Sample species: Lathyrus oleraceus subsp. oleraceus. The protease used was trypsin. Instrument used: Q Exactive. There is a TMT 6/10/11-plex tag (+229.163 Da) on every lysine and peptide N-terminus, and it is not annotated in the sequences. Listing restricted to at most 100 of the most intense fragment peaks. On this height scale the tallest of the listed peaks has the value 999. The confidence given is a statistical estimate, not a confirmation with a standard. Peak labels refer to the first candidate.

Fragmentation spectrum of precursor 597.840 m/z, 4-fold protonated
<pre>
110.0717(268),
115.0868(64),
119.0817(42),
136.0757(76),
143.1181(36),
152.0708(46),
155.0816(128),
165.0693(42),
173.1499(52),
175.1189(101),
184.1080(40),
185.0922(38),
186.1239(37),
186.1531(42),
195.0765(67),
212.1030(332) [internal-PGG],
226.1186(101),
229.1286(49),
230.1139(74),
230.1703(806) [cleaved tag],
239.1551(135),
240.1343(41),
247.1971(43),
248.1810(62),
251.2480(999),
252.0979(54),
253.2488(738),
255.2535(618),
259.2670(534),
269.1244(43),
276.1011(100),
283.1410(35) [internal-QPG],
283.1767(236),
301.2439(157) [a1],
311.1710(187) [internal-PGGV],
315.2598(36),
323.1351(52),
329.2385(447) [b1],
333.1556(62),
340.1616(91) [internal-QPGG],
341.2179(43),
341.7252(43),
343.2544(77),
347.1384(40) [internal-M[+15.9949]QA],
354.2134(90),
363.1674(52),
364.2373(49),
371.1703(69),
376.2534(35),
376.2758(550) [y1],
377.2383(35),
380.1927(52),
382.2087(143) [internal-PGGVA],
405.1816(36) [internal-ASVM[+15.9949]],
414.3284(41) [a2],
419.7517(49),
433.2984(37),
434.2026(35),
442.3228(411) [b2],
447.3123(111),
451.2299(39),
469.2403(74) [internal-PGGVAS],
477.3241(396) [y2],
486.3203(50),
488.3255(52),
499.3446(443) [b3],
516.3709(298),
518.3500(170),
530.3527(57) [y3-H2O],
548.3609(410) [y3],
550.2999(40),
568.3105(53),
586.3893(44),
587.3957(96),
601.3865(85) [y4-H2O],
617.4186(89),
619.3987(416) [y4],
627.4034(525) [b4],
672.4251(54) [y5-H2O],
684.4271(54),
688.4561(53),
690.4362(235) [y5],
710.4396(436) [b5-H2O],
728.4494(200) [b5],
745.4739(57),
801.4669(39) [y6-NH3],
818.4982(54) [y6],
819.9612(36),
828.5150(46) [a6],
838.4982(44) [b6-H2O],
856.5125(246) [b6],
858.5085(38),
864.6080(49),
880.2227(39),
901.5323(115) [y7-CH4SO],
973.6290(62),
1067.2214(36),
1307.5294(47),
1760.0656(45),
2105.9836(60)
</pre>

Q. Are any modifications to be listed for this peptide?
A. Yes, the following: oxidation on M14.

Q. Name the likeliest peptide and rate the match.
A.
#1 VLGQTQPGGVASVM[+15.9949]QAAATK 98%